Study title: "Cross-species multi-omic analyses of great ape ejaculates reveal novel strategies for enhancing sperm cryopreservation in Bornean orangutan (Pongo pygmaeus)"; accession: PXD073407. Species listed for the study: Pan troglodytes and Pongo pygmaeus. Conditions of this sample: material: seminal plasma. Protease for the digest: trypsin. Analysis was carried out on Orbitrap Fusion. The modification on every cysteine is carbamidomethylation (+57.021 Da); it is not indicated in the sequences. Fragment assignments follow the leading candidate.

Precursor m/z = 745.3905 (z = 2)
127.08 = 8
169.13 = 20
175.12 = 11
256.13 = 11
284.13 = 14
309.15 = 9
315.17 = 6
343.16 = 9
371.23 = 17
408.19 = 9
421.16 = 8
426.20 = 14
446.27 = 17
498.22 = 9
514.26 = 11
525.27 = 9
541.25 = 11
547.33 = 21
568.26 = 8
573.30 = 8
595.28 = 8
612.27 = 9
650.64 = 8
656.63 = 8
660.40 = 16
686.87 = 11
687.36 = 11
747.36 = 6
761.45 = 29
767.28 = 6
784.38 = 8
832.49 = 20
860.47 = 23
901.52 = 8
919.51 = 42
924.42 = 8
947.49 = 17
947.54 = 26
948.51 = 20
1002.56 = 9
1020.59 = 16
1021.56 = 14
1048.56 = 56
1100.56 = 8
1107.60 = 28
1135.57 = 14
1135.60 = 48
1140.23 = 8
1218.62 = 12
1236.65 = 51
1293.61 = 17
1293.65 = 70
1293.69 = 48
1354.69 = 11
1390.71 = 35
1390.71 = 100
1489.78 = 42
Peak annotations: 446.27 (y4) | 547.33 (y5 +T) | 660.40 (y6 +L) | 761.45 (y7 +T) | 832.49 (y8 +A) | 919.51 (y9 +S) | 1048.56 (y10 +T[Formyl]) | 1135.60 (y11 +S) | 1236.65 (y12 +T) | 1293.65 (y13 +G) | 1390.71 (y14 +P) | 901.52 (y9-H2O) | 1218.62 (y12-H2O) | 686.87 (y14-H2O++) | 687.36 (y14-NH3++) | 169.13 (a2) | 256.13 (int. PGT) | 343.16 (int. PGTS)
Proposed sequence: VPGTST[Formyl]SATLTGLTR, moderate, 70%; or VPGTS[Formyl]TSATLTGLTR, very weak, 10%; or VPGTSTS[Formyl]ATLTGLTR, very weak, 5%
Too few site-determining ions to place the modification firmly.